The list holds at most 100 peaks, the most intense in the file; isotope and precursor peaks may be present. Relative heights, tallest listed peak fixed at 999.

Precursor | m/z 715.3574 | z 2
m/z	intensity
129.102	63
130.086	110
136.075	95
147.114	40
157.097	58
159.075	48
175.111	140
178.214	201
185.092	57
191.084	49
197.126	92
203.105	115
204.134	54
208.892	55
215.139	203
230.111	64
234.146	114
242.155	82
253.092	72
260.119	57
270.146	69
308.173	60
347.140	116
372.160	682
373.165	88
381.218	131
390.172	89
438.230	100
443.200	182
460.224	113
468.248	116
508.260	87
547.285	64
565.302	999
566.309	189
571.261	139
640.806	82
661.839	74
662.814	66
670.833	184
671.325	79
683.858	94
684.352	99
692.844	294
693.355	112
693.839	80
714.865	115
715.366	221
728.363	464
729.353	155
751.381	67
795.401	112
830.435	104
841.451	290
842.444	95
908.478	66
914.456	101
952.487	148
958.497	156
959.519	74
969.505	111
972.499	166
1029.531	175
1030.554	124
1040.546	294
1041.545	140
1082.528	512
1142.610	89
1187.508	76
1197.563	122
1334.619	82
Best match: ELM(ox)AQLYPSFSK (confidence 0.99)
Modified residues: oxidation on M3 | Chemical formula: C65H100N14O20S | Monoisotopic mass: 1428.6959 Da | Backbone bonds with an ion: 9 of 11 | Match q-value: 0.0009 | Precursor neutral mass: 1428.700 Da | Order taken from the database: E1-M3
Fragment ions: 129.10 is y1-H2O, 130.09 is y1-NH3, 136.08 is immonium Y, 147.11 is y1, 157.10 is internal PS-CO, 185.09 is internal PS, 215.14 is a2, 234.15 is y2, 347.14 is internal M(ox)AQ, 372.16 is b3-H2O, 373.17 is b3-H2O M+1, 381.22 is y3, 390.17 is b3, 443.20 is b4-H2O, 460.22 is internal LM(ox)AQ, 468.25 is y4, 547.29 is y5-H2O, 565.30 is y5, 566.31 is y5 M+1, 571.26 is b5-H2O, 728.36 is y6, 841.45 is y7, 952.49 is y8-NH3, 969.51 is y8, 1040.55 is y9, 1041.55 is y9 M+1

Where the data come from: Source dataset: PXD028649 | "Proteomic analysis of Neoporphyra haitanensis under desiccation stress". Biological source: Pyropia haitanensis. Experimental condition: material: thalli; treatment: hydrated (control). Cleaved with trypsin. Data were collected with HCD fragmentation on Orbitrap Fusion Lumos.